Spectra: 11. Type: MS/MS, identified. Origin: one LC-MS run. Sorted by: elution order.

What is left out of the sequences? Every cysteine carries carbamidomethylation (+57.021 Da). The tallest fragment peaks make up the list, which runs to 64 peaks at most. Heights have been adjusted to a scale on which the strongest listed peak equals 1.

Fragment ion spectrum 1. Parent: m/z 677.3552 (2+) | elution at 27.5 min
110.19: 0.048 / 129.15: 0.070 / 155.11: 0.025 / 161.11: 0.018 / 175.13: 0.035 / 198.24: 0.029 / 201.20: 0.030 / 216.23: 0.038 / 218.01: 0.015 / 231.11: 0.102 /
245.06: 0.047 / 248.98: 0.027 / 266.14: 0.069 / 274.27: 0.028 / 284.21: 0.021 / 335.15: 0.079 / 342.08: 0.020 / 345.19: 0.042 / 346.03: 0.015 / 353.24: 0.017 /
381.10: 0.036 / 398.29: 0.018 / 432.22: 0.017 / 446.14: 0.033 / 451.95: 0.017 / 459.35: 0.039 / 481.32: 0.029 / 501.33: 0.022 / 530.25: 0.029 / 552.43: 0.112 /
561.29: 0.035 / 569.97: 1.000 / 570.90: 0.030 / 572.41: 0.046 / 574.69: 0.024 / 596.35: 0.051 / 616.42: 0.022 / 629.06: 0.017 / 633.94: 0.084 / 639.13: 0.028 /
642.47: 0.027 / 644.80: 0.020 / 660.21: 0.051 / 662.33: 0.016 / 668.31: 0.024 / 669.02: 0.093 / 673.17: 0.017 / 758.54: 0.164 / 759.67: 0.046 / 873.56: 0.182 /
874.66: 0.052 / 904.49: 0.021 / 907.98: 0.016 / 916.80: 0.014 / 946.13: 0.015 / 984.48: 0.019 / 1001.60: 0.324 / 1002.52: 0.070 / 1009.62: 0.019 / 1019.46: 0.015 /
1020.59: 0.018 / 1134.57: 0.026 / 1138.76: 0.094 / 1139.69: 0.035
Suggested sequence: SKHQDWLNAVR
Confidence: confident, 99%
Elemental formula: C59H92N20O17; Mass error: +0.7 ppm; Matched intensity: 65%; Bonds covered: 10 of 10; Stretches of unproven order: none
Peaks accounted for:
y9 2+: 569.97
y8: 1001.60
y7: 873.56
y6: 758.54
y9: 1138.76
y10 2+: 633.94
y8 13C: 1002.52
y7 13C: 874.66
b5: 596.35
imm H: 110.19
y6 13C: 759.67
y5: 572.41
y3: 345.19
y4: 459.35
b2: 216.23
y9 13C: 1139.69
y1: 175.13
b2-H2O: 198.24
b4: 481.32
y2: 274.27
y8 2+: 501.33
b8: 1009.62
b3: 353.24

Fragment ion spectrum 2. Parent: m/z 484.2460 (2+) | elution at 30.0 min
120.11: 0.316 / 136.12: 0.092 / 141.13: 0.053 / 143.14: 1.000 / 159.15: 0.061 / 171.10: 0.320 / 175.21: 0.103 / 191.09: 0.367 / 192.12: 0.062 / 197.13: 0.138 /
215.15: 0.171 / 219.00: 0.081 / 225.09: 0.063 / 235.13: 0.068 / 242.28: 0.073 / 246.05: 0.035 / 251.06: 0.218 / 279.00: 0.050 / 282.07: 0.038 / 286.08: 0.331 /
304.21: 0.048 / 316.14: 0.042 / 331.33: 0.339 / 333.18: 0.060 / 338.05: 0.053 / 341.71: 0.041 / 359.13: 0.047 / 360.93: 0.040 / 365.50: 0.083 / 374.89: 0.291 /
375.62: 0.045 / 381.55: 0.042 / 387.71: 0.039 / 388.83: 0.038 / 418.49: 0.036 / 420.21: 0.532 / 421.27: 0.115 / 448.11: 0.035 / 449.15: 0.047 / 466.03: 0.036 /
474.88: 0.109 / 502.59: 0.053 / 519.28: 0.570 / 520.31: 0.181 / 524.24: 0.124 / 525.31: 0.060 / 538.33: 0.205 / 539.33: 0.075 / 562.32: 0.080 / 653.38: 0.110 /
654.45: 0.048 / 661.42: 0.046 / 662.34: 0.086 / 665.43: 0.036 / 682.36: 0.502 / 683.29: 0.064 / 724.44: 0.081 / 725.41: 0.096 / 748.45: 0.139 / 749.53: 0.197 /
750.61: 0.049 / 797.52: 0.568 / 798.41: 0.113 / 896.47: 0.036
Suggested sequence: GIDYVSSAR
Confidence: confident, 99%
Elemental formula: C41H66N12O15; Mass error: +0.4 ppm; Matched intensity: 51%; Bonds covered: 7 of 8; Stretches of unproven order: G1-I2
Peaks accounted for:
a2: 143.14
y5: 519.28
y7: 797.52
y4: 420.21
y6: 682.36
b3: 286.08
b2: 171.10
y5 13C: 520.31
y4 13C: 421.27
y7 13C: 798.41
y1: 175.21
imm Y: 136.12
y6 13C: 683.29
y3: 333.18
b4: 449.15
y3-NH3: 316.14
y6 2+: 341.71
y2: 246.05

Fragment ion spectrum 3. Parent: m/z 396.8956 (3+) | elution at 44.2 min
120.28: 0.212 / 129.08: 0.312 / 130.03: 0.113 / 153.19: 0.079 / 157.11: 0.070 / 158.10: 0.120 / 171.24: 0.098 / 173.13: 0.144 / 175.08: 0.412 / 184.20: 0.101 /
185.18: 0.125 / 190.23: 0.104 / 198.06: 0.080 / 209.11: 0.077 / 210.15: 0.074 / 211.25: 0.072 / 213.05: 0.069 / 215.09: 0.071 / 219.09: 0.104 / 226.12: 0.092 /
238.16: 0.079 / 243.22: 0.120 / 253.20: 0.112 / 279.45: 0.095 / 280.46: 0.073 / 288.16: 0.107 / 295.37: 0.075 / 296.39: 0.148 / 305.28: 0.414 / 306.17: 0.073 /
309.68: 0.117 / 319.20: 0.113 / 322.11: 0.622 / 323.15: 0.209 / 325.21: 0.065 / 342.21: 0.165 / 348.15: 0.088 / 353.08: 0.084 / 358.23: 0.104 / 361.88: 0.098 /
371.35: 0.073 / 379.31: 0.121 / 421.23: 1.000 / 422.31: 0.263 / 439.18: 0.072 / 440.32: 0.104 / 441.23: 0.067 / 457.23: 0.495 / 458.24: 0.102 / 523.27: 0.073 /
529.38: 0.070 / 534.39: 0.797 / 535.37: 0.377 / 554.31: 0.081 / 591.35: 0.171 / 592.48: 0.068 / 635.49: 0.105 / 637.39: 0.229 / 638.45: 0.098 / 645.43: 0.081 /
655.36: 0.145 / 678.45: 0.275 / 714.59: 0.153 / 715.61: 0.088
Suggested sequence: NKVDPTLVFR
Confidence: confident, 98%
Elemental formula: C54H89N15O15; Mass error: -1.1 ppm; Matched intensity: 50%; Bonds covered: 8 of 9; Stretches of unproven order: N1-K2
Peaks accounted for:
y3: 421.23
y4: 534.39
y2: 322.11
b4: 457.23
y1: 175.08
y4 13C: 535.37
y3 13C: 422.31
b3: 342.21
b6: 655.36
y1-NH3: 158.10
b2: 243.22
b6-H2O 2+: 319.20
y5: 635.49
b4 13C: 458.24
b2-NH3: 226.12
b5: 554.31
b4-H2O: 439.18
a2: 215.09
y1-H2O: 157.11
b3-NH3: 325.21

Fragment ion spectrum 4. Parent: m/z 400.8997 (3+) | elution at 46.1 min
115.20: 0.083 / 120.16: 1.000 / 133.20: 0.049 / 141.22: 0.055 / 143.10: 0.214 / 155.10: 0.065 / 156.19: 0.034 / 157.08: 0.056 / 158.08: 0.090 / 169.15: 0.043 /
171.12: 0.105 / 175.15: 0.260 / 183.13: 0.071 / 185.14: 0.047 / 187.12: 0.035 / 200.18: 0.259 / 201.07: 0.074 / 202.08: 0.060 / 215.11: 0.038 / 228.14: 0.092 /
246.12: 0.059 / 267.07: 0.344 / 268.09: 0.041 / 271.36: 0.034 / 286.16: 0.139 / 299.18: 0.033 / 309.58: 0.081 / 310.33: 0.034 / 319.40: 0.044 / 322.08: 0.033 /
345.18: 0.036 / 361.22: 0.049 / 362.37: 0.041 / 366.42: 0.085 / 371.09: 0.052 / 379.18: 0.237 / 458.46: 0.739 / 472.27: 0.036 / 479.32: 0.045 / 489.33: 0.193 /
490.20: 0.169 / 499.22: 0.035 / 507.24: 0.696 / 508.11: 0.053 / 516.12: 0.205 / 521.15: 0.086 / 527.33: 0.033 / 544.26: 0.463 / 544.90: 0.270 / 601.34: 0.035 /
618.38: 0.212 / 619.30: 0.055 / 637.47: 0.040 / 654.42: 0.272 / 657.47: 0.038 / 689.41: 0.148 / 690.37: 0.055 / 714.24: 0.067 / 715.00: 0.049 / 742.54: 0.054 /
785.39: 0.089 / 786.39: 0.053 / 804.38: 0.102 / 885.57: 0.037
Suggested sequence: IGDLAGFRPVR
Confidence: confident, 99%
Elemental formula: C54H89N17O14; Mass error: -0.2 ppm; Matched intensity: 43%; Bonds covered: 6 of 10; Stretches of unproven order: G6-V10
Peaks accounted for:
imm F: 120.16
y8 2+: 458.46
y10 2+: 544.26
y1: 175.15
b4 2+: 200.18
a2: 143.10
y9 2+: 516.12
b3: 286.16
b2: 171.12
y1-NH3: 158.08
y6 2+: 366.42
y1-H2O: 157.08

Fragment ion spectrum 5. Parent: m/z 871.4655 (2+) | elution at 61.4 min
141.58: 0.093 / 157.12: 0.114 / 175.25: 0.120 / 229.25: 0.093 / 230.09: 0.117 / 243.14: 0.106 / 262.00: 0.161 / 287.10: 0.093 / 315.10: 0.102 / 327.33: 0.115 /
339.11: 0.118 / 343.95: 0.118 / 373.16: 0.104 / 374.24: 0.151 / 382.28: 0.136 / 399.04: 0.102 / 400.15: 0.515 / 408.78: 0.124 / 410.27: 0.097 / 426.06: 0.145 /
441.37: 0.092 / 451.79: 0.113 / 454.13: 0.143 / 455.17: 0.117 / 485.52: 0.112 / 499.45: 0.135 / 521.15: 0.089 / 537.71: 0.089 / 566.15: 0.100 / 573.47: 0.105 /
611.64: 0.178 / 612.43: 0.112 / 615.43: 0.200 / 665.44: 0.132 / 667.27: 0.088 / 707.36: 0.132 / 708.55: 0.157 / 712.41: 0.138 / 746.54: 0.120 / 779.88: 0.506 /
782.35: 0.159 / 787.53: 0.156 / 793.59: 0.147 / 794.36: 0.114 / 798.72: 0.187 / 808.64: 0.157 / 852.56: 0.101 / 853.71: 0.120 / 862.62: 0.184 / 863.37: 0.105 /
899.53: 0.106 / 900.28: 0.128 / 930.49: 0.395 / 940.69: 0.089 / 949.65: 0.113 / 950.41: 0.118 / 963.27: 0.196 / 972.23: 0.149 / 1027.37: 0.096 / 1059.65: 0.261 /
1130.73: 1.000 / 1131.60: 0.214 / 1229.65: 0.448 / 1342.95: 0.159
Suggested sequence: ALSGALVAEHAAFLESR
Confidence: confident, 99%
Elemental formula: C77H124N22O24; Mass error: +0.3 ppm; Matched intensity: 49%; Bonds covered: 9 of 16; Stretches of unproven order: A1-L2, S3-A5, A11-E15
Peaks accounted for:
y10: 1130.73
b5: 400.15
y15 2+: 779.88
y11: 1229.65
y8: 930.49
y9: 1059.65
y10 13C: 1131.60
y11 2+: 615.43
precursor-H2O 2+: 862.62
y2: 262.00
y12: 1342.95
y3-NH3: 374.24
y7: 793.59
b5-H2O: 382.28
b8-H2O: 665.44
y1: 175.25
a2 or y1-H2O: 157.12
b10: 949.65
a6: 485.52
y3-H2O: 373.16

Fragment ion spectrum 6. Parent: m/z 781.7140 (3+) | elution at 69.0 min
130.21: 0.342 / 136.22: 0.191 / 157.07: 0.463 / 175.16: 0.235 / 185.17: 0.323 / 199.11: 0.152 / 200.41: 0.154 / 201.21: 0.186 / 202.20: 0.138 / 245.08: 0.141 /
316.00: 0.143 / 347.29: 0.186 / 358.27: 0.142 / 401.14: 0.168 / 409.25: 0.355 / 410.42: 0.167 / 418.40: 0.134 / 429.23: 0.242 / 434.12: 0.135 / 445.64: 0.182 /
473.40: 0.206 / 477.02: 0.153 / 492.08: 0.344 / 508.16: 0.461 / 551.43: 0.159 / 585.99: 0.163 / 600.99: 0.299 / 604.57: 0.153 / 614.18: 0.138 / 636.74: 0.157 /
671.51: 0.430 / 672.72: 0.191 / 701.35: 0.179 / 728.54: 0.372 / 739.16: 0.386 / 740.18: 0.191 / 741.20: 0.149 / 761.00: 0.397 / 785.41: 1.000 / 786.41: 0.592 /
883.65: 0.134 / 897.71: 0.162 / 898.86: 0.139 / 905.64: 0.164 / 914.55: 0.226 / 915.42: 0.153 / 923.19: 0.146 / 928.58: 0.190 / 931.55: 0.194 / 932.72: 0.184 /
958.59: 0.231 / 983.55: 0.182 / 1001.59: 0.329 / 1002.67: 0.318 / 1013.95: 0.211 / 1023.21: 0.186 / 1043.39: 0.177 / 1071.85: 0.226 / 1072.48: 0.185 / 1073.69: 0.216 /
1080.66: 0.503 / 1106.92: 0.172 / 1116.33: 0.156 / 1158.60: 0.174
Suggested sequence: IADEIEKGWTGAASEGGYVFSR
Confidence: confident, 99%
Elemental formula: C104H155N27O35; Mass error: +1.0 ppm; Matched intensity: 42%; Bonds covered: 10 of 21; Stretches of unproven order: I1-A2, D3-E4, I5-A12, G17-Y18, F20-S21
Peaks accounted for:
y7: 785.41
y7 13C: 786.41
a2 or y1-H2O: 157.07
y4: 508.16
y5 or b6: 671.51
y6: 728.54
y3: 409.25
y9: 1001.59
b2: 185.17
y12 2+ or b11 2+: 600.99
b4: 429.23
y1: 175.16
y8: 914.55
imm Y: 136.22
y10: 1072.48
y9-H2O: 983.55
b12 2+: 636.74
y8 13C: 915.42
y2-NH3: 245.08

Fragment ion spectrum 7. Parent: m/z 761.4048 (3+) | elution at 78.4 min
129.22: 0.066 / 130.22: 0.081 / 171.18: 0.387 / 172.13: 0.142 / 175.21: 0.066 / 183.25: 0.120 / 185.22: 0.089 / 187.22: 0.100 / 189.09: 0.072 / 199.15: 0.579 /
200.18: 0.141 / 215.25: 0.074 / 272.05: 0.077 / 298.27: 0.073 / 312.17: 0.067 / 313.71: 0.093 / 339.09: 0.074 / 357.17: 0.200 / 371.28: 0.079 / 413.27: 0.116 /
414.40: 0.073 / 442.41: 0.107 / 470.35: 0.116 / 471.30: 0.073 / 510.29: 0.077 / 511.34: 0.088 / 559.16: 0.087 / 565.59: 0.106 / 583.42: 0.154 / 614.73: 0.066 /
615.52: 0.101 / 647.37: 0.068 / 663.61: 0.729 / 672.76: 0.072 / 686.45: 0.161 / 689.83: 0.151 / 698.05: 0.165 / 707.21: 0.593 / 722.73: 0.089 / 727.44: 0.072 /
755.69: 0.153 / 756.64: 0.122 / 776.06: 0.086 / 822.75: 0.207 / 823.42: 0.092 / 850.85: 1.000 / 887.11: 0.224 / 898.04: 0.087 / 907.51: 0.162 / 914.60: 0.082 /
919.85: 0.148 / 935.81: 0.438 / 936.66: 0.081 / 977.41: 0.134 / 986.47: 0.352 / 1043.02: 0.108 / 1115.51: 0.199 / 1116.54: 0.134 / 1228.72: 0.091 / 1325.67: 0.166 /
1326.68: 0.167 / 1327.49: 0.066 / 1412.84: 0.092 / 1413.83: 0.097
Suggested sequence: VVITGLGMVSPLGGSVEHTWSR
Confidence: confident, 99%
Elemental formula: C101H164N28O30S; Mass error: +1.6 ppm; Matched intensity: 62%; Bonds covered: 12 of 21; Stretches of unproven order: G7-V9, G13-S15, V16-E17, H18-S21
Peaks accounted for:
y16 2+: 850.85
y12 2+: 663.61
y13 2+: 707.21
b2: 199.15
y18 2+: 935.81
a2: 171.18
y19 2+: 986.47
y10: 1115.51
y12 13C: 1326.68
y12: 1325.67
y13-H2O 2+: 698.05
y5: 686.45
b6: 583.42
precursor-H2O 3+: 755.69
y10 13C: 1116.54
b4: 413.27
b5: 470.35
y20 2+: 1043.02
y13 13C: 1413.83
y13: 1412.84
y11: 1228.72
y17-H2O 2+: 898.04
y7: 914.60
b3: 312.17
y11 2+: 614.73
y1: 175.21

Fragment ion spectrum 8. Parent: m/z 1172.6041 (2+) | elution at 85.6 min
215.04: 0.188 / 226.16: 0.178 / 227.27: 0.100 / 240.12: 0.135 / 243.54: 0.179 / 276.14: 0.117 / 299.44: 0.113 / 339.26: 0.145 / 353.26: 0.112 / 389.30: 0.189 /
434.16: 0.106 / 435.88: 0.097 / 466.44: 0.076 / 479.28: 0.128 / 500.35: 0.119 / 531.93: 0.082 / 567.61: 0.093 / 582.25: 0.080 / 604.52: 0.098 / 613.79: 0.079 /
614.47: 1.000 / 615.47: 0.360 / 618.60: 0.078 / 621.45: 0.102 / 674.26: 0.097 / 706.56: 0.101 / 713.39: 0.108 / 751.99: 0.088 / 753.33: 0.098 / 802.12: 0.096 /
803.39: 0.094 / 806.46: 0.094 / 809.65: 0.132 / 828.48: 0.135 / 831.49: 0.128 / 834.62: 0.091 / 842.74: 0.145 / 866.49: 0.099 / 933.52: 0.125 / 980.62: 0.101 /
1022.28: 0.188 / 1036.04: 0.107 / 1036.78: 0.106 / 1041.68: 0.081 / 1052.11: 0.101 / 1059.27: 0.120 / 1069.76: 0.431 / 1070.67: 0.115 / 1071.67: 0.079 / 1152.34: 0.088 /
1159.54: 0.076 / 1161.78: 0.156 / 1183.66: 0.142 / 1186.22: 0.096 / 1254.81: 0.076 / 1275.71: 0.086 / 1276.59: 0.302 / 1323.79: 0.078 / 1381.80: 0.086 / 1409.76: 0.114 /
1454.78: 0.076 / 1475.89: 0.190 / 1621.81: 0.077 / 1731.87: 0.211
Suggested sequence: [Gln->pyro-Glu]-QKLIEQFGYANPMQVPQIEK
Confidence: confident, 99%
Elemental formula: C107H166N26O31S; Mass error: +0.1 ppm; Matched intensity: 41%; Bonds covered: 11 of 19; Stretches of unproven order: Q1-K2, E5-Q6, F7-Y9, P12-Q14, P16-Q17, E19-K20
Peaks accounted for:
y5: 614.47
y9: 1069.76
y5 13C: 615.47
y15-H2O: 1731.87
y3: 389.30
b10: 1161.78
y10: 1183.66
b2: 240.12
y4-NH3: 500.35
y2: 276.14
y9 13C: 1070.67
b3: 353.26
y6: 713.39
b6-NH3: 706.56
b11: 1275.71
y14: 1621.81
b4: 466.44
y11: 1254.81

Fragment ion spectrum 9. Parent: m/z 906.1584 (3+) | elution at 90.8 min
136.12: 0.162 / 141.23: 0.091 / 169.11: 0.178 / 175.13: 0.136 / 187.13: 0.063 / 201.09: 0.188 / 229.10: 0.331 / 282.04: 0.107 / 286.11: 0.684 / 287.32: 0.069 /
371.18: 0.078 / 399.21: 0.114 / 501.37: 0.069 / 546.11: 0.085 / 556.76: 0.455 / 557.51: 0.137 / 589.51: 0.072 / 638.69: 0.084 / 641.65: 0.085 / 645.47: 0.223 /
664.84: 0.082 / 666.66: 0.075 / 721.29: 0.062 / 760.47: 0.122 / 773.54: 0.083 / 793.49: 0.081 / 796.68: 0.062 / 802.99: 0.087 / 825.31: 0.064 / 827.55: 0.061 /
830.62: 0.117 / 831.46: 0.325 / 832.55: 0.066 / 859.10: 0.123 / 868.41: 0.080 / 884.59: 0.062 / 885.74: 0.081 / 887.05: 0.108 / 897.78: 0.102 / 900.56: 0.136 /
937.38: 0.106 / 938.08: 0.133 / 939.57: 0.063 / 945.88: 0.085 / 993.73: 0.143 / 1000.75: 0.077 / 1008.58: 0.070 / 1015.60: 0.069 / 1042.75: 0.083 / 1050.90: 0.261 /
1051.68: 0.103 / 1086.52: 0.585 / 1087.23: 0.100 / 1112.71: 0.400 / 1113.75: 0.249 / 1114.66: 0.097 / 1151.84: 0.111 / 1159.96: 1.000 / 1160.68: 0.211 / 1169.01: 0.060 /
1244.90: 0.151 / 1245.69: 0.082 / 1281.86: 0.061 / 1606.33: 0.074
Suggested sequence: DLGLFANLRPAICYPALADASALKR
Confidence: confident, 99%
Elemental formula: C122H198N34O34S; Mass error: +0.1 ppm; Matched intensity: 68%; Bonds covered: 17 of 24; Stretches of unproven order: D1-L2, P10-I12, A20-K24
Peaks accounted for:
y21 2+: 1159.96
b3: 286.11
y20 2+: 1086.52
y11 2+: 556.76
y11: 1112.71
b2: 229.10
y8: 831.46
y19 2+: 1050.90
y11 13C: 1113.75
y6: 645.47
a2: 201.09
imm Y: 136.12
y23 2+: 1244.90
y18 2+: 993.73
y1: 175.13
y16 2+: 859.10
y7: 760.47
b4: 399.21
b16 2+: 887.05
y17 2+: 937.38
b14 2+: 802.99
b12 2+: 641.65
y12 2+: 638.69
y21 3+: 773.54
a4: 371.18
b9: 1000.75
y10: 1015.60
y8 13C: 832.55
b13 2+: 721.29
b8-NH3: 827.55
b12: 1281.86

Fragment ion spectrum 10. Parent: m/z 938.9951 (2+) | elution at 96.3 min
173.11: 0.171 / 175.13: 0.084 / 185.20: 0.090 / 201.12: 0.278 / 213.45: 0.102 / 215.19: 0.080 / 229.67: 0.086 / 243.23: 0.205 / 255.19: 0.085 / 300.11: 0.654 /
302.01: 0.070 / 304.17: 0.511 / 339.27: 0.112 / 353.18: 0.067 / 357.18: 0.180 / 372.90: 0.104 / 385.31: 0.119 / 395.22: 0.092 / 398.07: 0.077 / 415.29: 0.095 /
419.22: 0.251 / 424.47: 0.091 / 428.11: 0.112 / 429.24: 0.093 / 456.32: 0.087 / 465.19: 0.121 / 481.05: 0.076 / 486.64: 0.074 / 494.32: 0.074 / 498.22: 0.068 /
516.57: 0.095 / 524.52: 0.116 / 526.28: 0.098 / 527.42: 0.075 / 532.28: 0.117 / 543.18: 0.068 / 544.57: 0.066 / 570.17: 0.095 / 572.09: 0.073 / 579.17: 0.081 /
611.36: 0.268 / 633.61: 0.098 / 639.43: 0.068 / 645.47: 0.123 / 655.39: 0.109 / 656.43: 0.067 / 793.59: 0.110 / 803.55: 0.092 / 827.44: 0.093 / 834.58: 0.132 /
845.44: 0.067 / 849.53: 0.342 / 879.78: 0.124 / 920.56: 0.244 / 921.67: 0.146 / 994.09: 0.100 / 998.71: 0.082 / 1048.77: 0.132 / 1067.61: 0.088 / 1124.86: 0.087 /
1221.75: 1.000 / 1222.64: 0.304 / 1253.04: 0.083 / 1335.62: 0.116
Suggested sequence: SLVIENPGFAGFLIDER
Confidence: confident, 99%
Elemental formula: C86H133N21O26; Mass error: +1.4 ppm; Matched intensity: 55%; Bonds covered: 12 of 16; Stretches of unproven order: S1-L2, I4-E5, P7-G8, G11-F12
Peaks accounted for:
y11: 1221.75
b3: 300.11
y2: 304.17
y7: 849.53
y11 13C: 1222.64
b2: 201.12
y11 2+: 611.36
y3: 419.22
y8: 920.56
a2: 173.11
y8 13C: 921.67
y5: 645.47
a4: 385.31
y4: 532.28
b5-H2O: 524.52
y12: 1335.62
b4-H2O: 395.22
y9: 1067.61
y1: 175.13
b6-NH3: 639.43

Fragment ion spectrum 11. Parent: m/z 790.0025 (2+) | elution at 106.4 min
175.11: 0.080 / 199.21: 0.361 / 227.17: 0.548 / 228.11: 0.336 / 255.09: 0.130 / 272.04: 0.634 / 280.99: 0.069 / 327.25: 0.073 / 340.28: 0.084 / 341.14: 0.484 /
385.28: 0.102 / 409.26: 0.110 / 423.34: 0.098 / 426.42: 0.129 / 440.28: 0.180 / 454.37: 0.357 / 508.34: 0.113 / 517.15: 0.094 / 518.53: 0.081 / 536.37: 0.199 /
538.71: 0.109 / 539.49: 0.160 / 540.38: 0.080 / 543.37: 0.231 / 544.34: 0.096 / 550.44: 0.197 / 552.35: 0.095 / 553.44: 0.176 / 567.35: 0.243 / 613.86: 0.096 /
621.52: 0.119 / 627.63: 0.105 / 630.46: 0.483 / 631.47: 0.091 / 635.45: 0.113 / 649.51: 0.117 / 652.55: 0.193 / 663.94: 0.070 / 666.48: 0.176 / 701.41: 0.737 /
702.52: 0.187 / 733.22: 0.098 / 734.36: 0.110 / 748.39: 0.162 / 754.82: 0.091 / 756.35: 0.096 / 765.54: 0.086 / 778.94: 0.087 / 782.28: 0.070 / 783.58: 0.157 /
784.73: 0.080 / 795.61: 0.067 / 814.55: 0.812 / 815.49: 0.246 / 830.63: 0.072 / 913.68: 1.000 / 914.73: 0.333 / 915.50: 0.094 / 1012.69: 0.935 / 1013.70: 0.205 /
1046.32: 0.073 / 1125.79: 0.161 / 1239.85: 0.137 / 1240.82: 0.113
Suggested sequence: LLLNLVVIASSAIPR
Confidence: confident, 99%
Elemental formula: C73H131N19O19; Mass error: +2.3 ppm; Matched intensity: 67%; Bonds covered: 12 of 14; Stretches of unproven order: S11-A12
Peaks accounted for:
y9: 913.68
y10: 1012.69
y8: 814.55
y7: 701.41
y2: 272.04
b2: 227.17
y6: 630.46
a2: 199.21
b4: 454.37
y9 13C: 914.73
y8 13C: 815.49
b5: 567.35
y5: 543.37
y10 13C: 1013.70
b5-NH3: 550.44
y7 13C: 702.52
b6: 666.48
y11: 1125.79
a5: 539.49
y12: 1239.85
a4: 426.42
b6-NH3: 649.51
y12 13C: 1240.82
y3: 385.28
y5 13C: 544.34
y6 13C: 631.47
b7: 765.54
b3: 340.28
y1: 175.11

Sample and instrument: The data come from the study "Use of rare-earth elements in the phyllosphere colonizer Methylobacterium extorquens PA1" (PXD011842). Sample: Methylorubrum extorquens PA1. Sample conditions: strain: PA1; material: bacterial cells. Digest: trypsin. Fragmentation was carried out by HCD, with Orbitrap Fusion as the instrument. Fragment masses are of low resolution, good to about 0.5 m/z.